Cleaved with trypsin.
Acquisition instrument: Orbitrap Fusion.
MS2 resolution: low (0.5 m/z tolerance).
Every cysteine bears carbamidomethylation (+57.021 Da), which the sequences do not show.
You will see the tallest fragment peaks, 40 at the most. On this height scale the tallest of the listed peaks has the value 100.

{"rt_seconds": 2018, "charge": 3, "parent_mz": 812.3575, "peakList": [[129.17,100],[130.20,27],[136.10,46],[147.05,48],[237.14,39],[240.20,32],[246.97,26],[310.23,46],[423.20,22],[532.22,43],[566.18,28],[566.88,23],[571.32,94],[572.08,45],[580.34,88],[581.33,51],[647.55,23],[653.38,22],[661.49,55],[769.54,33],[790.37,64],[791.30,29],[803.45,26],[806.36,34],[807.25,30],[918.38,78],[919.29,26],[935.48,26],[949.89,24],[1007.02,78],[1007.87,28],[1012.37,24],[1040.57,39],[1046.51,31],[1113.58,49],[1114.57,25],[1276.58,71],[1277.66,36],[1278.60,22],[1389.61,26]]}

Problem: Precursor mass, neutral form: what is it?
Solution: Subtract 1.00728 from the m/z and multiply the result by 3: 2434.051 Da.

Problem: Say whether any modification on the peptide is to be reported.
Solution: No reportable modification.

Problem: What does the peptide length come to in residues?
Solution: Residues: 19.

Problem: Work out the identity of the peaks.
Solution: 147.05 y1 +K | 310.23 y2 +Y | 423.20 y3 +I | 653.38 y5 +DD | 1012.37 y8 +DDE | 1113.58 y9 +T | 1276.58 y10 +Y | 1389.61 y11 +L | 769.54 y18+++ | 532.22 b4 | 790.37 b6 +EE | 918.38 b7 +Q | 1046.51 b8 +K | 580.34 b9++ +L | 1007.02 b16++ | 129.17 y1-H2O | 571.32 b9-H2O++ | 806.36 parent-H2O+++ | 136.10 Y immonium | 791.30 b6 iso1 | 919.29 b7 iso1 | 1114.57 y9 iso1 | 1277.66 y10 iso1

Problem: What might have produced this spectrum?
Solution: ERMDEEQKLYTDDEDDIYK
Confidence: near certain
Alternative assignments: none

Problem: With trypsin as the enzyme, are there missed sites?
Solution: The peptide has 2, after R2 and K8.